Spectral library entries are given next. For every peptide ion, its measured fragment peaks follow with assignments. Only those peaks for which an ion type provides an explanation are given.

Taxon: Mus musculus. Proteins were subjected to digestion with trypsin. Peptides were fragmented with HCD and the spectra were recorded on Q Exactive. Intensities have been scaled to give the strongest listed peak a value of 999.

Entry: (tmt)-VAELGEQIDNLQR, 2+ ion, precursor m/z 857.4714
{230.170, 999} cleaved tag,
{530.304, 546} y_4,
{529.319, 402} b_3,
{329.239, 366} b_1,
{175.119, 320} y_1,
{301.244, 290} a_1,
{400.276, 223} b_2,
{642.402, 187} b_4,
{828.469, 139} b_6,
{956.523, 108} b_7,
{1385.705, 104} y_12,
{1185.631, 103} y_10,
{513.278, 92} y_4-17,
{501.325, 92} a_3,
{699.425, 89} b_5,
{286.152, 87} y_2-17,
{1072.541, 85} y_9,
{158.093, 61} y_1-17,
{372.281, 56} a_2,
{886.474, 53} y_7,
{1184.630, 48} b_9,
{187.071, 48} internal-GE,
{112.087, 48} imm. R-17,
{356.192, 40} internal-NLQ,
{1069.612, 39} b_8,
{1314.659, 38} y_11,
{230.077, 37} internal-DN,
{242.151, 36} internal-QI,
{869.443, 35} y_7-17,
{315.130, 34} internal-GEQ,
{628.301, 32} y_5-17,
{938.514, 20} b_7-18,
{1298.676, 19} b_10,
{1368.670, 18} y_12-17,
{645.331, 18} y_5,
{101.072, 18} imm. Q,
{800.474, 17} a_6,
{228.134, 16} internal-NL,
{758.416, 16} y_6,
{1015.521, 16} y_8,
{399.236, 15} y_3-17,
{416.264, 15} y_3,
{200.140, 15} internal-NL-28,
{343.162, 14} internal-IDN,
{1297.645, 13} y_11-17,
{614.406, 12} a_4,
{868.458, 12} y_7-18,
{171.113, 11} internal-LG,
{303.178, 11} y_2,
{258.109, 11} internal-EQ
Probability: 0.99